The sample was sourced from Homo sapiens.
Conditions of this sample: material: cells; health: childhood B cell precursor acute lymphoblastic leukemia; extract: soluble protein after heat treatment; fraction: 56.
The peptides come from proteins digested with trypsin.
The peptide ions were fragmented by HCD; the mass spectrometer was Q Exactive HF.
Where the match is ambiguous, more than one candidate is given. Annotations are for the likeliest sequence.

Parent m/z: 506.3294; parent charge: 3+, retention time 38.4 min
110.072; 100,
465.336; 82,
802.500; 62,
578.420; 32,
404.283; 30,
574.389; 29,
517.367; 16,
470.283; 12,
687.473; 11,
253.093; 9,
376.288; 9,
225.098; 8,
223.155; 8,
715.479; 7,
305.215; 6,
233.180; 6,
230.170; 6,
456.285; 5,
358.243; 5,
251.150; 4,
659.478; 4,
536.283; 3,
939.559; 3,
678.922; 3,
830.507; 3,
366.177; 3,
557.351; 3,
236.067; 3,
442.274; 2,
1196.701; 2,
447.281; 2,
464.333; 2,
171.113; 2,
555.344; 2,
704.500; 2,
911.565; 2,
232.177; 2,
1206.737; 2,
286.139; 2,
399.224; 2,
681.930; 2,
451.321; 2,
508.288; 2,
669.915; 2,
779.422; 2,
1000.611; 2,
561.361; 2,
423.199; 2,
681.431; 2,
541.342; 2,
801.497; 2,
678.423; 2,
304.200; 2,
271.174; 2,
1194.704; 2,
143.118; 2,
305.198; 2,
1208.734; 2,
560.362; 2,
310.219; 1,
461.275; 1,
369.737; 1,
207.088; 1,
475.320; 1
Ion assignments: none made
Potential peptides: no peptide assigned